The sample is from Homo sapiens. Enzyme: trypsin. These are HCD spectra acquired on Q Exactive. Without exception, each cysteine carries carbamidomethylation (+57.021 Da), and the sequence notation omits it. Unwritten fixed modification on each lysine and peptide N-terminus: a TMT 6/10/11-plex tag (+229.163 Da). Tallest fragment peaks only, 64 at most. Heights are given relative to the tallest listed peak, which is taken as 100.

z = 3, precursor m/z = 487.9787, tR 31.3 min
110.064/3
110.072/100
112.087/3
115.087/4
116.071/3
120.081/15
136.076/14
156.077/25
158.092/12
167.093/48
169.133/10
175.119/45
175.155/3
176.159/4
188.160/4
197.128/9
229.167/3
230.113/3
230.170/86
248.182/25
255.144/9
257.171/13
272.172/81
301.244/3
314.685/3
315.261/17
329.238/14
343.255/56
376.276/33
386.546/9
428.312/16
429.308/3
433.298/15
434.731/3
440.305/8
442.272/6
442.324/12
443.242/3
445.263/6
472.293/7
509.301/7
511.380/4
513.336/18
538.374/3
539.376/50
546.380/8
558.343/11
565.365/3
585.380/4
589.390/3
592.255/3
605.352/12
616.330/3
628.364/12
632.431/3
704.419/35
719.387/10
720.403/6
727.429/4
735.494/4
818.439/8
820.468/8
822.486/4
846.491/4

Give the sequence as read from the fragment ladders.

The precursor ion (m/z 487.9787, charge 3+) has a neutral mass of 1460.914 Da.

The y series goes from the C-terminus, and its starting value is water plus a proton (19.018):
y1 376.276: +357.258 = K(+229.16)
y2 513.336: +137.060 = H
y3 628.364: +115.028 = D
y4 727.429: +99.065 = V
From the last y ion to the whole peptide (MH+): 734.49 = an unread stretch

Reading the b ions from the N-terminus, with a proton (1.007) as the start:
b1 343.255: +342.248 = L/I with the terminal +229.16
b2 440.305: +97.050 = P
b3 539.376: +99.071 = V
b5 735.494: +196.118 = a mass that would fit P + V

Result: LPV{196.118}VDHK, incomplete where a mass is shown. Read L as L or I.

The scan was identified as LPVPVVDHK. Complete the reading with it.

196.118: PV, 196.121 by calculation
Whole peptide: calculated 1460.912 Da, measured 1460.914.

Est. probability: 0.99
Ions assigned:
mz,ion
110.072,H immonium
230.170,cleaved tag
257.171,y2(2+)
314.685,y3(2+)
315.261,a1
343.255,b1
376.276,y1
440.305,b2
511.380,a3
513.336,y2
539.376,b3
628.364,y3
727.429,y4
735.494,b5